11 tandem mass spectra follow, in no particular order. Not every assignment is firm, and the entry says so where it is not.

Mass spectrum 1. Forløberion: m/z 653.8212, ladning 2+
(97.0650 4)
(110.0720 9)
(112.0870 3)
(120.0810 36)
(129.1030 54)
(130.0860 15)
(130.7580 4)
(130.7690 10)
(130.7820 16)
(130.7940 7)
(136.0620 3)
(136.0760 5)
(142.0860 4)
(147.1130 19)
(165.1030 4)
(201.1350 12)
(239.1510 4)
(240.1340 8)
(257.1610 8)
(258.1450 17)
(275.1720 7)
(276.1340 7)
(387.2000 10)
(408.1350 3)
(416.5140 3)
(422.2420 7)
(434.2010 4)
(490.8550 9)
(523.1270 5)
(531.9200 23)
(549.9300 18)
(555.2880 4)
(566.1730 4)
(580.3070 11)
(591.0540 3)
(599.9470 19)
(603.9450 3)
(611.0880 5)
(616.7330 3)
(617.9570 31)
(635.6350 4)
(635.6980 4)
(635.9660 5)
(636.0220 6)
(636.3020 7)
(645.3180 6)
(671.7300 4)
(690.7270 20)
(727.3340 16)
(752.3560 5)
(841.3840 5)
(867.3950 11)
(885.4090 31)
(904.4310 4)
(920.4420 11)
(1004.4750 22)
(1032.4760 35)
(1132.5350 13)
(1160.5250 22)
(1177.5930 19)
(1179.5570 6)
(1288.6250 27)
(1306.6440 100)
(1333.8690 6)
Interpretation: ETRPAGDGTFQK
Match confidence: 0.99
Peaks accounted for: 147.1130 y1, 275.1720 y2, 422.2420 y3, 580.3070 y5, 752.3560 y7, 920.4420 y9, 1177.5930 y11, 387.2000 b3, 555.2880 b5, 727.3340 b7, 885.4090 b9, 1032.4760 b10, 1160.5250 b11, 129.1030 y1-H2O, 130.0860 y1-NH3, 257.1610 y2-H2O, 258.1450 y2-NH3, 867.3950 b9-H2O, 434.2010 b9-H2O++, 1004.4750 a10, 1132.5350 a11, 645.3180 p-NH3++, 1306.6440 p, 112.0870 imm(R-NH3), 120.0810 imm(F)

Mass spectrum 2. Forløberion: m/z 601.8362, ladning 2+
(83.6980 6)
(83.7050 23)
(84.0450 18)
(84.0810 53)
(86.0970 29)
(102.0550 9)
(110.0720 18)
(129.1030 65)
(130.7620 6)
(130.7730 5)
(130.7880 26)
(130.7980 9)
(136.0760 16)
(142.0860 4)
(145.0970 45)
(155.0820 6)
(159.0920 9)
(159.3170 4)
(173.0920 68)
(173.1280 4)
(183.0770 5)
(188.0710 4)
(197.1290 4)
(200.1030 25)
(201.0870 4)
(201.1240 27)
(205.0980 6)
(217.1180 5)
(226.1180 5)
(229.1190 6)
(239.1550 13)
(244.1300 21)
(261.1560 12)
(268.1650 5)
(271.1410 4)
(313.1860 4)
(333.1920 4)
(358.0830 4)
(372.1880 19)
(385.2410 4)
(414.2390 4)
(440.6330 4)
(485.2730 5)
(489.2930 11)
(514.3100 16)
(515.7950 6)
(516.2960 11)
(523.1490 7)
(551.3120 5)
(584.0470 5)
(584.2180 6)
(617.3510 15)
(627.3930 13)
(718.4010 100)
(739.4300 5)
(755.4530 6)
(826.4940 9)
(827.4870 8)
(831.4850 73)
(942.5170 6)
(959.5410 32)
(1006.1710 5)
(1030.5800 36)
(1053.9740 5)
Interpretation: TAAQITQRKW
Match confidence: 0.99
Peaks accounted for: 205.0980 y1, 333.1920 y2, 489.2930 y3, 617.3510 y4, 718.4010 y5, 831.4850 y6, 959.5410 y7, 1030.5800 y8, 515.7950 y8++, 551.3120 y9++, 173.0920 b2, 244.1300 b3, 372.1880 b4, 485.2730 b5, 942.5170 y7-NH3, 155.0820 b2-H2O, 226.1180 b3-H2O, 145.0970 a2, 200.1030 int AQ, 271.1410 int AAQ, 313.1860 int AQI, 514.3100 int TQRK, 84.0450 imm(Q-NH3), 84.0810 imm(K-NH3), 86.0970 imm(L/I), 159.0920 imm(W)

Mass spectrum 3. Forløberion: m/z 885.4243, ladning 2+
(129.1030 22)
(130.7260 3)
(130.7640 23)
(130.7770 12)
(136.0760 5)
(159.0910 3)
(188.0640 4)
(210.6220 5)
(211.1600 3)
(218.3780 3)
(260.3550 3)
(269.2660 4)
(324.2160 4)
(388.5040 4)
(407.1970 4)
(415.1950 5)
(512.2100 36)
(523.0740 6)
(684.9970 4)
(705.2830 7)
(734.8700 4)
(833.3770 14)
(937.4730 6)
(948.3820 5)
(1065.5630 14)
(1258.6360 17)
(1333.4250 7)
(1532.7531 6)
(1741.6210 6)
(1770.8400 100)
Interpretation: [Gln->pyro-Glu]-QERDPSKIKWGDAGAE
Match confidence: 0.60
Peaks accounted for: 705.2830 y7, 833.3770 y8, 1258.6360 y12, 512.2100 b4, 937.4730 b8, 1065.5630 b9, 159.0910 imm(W)

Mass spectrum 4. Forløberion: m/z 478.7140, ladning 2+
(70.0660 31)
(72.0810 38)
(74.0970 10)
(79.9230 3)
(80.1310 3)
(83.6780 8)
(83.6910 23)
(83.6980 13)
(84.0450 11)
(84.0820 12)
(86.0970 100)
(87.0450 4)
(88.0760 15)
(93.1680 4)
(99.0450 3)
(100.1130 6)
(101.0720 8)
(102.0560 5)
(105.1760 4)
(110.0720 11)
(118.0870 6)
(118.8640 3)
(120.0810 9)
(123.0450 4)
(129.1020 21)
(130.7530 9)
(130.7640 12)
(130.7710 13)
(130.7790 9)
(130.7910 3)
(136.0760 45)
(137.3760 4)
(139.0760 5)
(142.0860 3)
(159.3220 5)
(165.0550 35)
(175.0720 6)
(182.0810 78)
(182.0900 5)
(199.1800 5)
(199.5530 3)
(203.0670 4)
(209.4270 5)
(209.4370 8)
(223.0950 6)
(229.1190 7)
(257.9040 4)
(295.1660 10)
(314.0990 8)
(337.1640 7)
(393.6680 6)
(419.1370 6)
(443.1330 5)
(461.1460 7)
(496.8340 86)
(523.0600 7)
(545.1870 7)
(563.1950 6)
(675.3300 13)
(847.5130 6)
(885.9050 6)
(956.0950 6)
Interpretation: DSESSGVLY
Match confidence: 0.98
Peaks accounted for: 182.0810 y1, 295.1660 y2, 203.0670 b2, 419.1370 b4, 563.1950 b6, 314.0990 b3-H2O, 545.1870 b6-H2O, 175.0720 a2, 72.0810 imm(V), 84.0450 imm(E-H2O), 86.0970 imm(L/I), 102.0560 imm(E), 136.0760 imm(Y)

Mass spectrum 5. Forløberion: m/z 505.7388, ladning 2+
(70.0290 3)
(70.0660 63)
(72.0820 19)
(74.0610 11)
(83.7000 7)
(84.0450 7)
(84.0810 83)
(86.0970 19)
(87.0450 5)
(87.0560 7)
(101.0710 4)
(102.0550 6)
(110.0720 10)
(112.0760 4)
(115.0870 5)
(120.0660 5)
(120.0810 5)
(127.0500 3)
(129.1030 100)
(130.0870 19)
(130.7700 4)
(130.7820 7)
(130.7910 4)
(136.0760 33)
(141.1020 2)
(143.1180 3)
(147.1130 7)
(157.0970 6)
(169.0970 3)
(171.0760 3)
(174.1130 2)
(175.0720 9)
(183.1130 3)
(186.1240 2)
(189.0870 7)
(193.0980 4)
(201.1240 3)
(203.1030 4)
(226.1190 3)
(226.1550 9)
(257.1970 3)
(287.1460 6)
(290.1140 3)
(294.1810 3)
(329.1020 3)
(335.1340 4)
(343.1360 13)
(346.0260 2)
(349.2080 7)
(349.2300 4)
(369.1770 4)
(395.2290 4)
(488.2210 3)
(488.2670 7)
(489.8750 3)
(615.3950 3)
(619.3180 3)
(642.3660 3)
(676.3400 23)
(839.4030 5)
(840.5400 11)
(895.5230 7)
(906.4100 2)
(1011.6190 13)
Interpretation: NGYGSHTFK
Match confidence: 0.99
Peaks accounted for: 147.1130 y1, 294.1810 y2, 395.2290 y3, 619.3180 y5, 676.3400 y6, 839.4030 y7, 335.1340 b3, 129.1030 y1-H2O, 130.0870 y1-NH3, 87.0560 a1, 74.0610 imm(T), 84.0810 imm(K-NH3), 110.0720 imm(H), 120.0810 imm(F), 136.0760 imm(Y)

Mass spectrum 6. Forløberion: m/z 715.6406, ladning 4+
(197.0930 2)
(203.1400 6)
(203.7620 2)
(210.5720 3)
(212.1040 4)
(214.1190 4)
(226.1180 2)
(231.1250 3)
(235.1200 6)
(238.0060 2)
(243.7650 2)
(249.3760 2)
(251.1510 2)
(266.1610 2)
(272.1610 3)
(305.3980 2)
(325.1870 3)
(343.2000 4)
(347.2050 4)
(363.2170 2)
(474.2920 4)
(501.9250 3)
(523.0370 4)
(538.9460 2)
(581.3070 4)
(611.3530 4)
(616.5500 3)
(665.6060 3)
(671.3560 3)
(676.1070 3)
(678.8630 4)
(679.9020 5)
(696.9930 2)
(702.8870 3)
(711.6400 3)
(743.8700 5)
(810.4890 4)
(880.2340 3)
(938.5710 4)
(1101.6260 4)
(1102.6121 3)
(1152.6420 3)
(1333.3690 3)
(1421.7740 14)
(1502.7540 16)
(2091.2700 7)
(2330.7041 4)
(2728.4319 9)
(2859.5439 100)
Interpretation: RSHRRDQKWHDKQYKKAHLGTAL
Match confidence: 0.90
Peaks accounted for: 203.1400 y2, 474.2920 y5, 611.3530 y6, 810.4890 y8, 938.5710 y9, 1101.6260 y10, 347.2050 b5++, 1502.7540 b11, 2728.4319 b22, 343.2000 y4-H2O, 2859.5439 p, 272.1610 int LGT

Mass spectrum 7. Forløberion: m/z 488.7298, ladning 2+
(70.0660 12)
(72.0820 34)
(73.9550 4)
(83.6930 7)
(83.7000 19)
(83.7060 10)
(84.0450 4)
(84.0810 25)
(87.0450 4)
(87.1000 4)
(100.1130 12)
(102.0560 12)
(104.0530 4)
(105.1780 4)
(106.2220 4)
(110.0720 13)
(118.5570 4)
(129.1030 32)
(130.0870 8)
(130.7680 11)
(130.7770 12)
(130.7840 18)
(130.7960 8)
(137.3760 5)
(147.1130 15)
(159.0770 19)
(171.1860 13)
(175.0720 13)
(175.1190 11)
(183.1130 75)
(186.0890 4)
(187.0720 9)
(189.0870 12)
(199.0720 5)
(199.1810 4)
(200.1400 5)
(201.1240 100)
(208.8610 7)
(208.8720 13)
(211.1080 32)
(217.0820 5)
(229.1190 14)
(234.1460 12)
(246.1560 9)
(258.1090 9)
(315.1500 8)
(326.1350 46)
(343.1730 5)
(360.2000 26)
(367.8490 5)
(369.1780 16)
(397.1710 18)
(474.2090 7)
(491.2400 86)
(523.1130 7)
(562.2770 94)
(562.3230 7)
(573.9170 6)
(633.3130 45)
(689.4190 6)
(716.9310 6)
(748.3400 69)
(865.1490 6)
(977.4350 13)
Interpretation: EVDAAMNAR
Match confidence: 0.99
Peaks accounted for: 175.1190 y1, 246.1560 y2, 360.2000 y3, 491.2400 y4, 562.2770 y5, 633.3130 y6, 748.3400 y7, 229.1190 b2, 343.1730 y3-NH3, 474.2090 y4-NH3, 211.1080 b2-H2O, 326.1350 b3-H2O, 397.1710 b4-H2O, 102.0560 a1, 201.1240 a2, 159.0770 int DA-CO, 186.0890 int NA, 187.0720 int DA, 258.1090 int DAA, 72.0820 imm(V), 84.0450 imm(E-H2O), 104.0530 imm(M)

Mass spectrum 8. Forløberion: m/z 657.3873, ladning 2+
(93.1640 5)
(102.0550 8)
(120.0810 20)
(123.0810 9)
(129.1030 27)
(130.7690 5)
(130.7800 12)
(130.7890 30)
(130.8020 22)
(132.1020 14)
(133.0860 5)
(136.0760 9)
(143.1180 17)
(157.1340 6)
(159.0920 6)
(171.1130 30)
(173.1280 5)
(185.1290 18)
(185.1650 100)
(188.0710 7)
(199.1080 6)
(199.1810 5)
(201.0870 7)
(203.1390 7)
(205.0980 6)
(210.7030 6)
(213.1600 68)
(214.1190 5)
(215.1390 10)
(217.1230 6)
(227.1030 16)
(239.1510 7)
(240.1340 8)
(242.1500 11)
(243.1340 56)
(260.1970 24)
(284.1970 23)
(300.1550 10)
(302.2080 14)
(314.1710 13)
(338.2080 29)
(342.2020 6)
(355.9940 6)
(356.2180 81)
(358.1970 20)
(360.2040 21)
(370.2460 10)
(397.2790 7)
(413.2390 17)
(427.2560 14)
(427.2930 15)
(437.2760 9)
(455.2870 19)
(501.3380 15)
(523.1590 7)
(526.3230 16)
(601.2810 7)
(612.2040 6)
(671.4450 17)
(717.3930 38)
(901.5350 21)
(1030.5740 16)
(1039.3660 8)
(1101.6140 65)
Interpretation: VLAETEGILQKL
Match confidence: 0.99
Peaks accounted for: 132.1020 y1, 260.1970 y2, 501.3380 y4, 671.4450 y6, 901.5350 y8, 1030.5740 y9, 1101.6140 y10, 213.1600 b2, 284.1970 b3, 413.2390 b4, 370.2460 y3-H2O, 185.1650 a2, 300.1550 int EGI, 314.1710 int LAE, 102.0550 imm(E)

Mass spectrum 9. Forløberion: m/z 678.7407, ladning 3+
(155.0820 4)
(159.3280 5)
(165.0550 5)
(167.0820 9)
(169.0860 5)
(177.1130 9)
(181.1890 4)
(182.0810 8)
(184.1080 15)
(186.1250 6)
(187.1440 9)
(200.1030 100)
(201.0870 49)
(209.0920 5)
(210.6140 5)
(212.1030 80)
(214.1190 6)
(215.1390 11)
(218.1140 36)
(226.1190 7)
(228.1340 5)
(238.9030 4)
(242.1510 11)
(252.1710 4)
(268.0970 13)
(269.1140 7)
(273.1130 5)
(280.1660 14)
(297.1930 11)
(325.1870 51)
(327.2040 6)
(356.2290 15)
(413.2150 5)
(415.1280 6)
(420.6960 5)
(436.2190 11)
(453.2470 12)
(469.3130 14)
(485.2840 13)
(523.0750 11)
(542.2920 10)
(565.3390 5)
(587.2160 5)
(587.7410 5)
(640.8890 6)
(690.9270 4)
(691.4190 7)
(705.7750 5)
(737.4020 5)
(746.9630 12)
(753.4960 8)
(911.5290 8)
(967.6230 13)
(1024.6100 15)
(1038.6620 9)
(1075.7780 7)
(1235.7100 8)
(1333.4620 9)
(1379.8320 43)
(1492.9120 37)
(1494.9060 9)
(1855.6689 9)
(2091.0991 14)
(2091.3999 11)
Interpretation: NKLLGKVTIAQGGVLPNIQA
Match confidence: 0.90
Peaks accounted for: 218.1140 y2, 542.2920 y5, 356.2290 b3, 469.3130 b4, 753.4960 b7, 967.6230 b9, 1038.6620 b10, 640.8890 b13++, 1379.8320 b14, 1492.9120 b15, 746.9630 b15++, 200.1030 y2-H2O, 201.0870 y2-NH3, 226.1190 b2-NH3, 214.1190 int GGV, 325.1870 int LPN, 327.2040 int GGVL, 453.2470 int PNIQ

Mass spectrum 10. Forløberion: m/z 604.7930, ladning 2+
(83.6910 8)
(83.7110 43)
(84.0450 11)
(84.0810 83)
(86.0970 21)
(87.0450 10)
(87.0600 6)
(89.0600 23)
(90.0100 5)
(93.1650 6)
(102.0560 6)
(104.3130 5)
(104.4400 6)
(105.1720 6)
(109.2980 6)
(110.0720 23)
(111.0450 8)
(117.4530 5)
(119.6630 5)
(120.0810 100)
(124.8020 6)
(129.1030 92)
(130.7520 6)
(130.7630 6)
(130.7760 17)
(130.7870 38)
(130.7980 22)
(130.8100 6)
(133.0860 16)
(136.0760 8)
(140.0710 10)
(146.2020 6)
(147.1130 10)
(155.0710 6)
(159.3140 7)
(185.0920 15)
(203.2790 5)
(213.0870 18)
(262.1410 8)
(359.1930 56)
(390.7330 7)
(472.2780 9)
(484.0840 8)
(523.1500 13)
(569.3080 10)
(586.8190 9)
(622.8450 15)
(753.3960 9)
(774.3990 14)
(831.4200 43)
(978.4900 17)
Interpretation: ETFGSSQLPDK
Match confidence: 0.99
Peaks accounted for: 147.1130 y1, 262.1410 y2, 359.1930 y3, 472.2780 y4, 774.3990 y7, 831.4200 y8, 978.4900 y9, 129.1030 y1-H2O, 213.0870 b2-H2O, 102.0560 a1, 84.0450 imm(E-H2O), 84.0810 imm(K-NH3), 86.0970 imm(L/I), 120.0810 imm(F)

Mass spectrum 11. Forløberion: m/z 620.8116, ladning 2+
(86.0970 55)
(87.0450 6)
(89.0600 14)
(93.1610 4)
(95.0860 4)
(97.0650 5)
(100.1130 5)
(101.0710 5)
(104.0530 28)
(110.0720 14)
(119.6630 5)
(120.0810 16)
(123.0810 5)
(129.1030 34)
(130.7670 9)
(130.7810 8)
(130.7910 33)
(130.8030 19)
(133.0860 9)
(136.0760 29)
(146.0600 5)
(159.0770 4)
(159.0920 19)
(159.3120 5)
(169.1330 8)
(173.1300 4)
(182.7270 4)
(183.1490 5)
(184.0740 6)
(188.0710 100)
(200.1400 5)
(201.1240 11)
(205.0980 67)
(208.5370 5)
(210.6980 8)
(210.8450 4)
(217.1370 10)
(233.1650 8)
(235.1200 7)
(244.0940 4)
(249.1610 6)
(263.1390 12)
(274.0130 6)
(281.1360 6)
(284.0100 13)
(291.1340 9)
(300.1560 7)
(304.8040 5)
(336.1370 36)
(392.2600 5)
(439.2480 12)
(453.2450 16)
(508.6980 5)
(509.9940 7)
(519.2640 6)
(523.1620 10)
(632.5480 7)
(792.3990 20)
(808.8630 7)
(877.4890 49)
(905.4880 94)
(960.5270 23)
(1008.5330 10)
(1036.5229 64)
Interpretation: KTRDQYLMW
Match confidence: 0.90
Peaks accounted for: 205.0980 y1, 336.1370 y2, 792.3990 b6, 905.4880 b7, 453.2450 b7++, 1036.5229 b8, 877.4890 a7, 1008.5330 a8, 244.0940 int DQ, 86.0970 imm(L/I), 101.0710 imm(Q), 104.0530 imm(M), 136.0760 imm(Y), 159.0920 imm(W)

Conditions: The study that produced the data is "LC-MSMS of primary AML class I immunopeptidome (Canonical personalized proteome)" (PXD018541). The biological material was derived from Homo sapiens. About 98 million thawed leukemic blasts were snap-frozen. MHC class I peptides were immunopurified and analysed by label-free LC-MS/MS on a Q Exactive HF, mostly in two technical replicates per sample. Enzyme field: none; sample not digested. Source instrument: Q Exactive HF.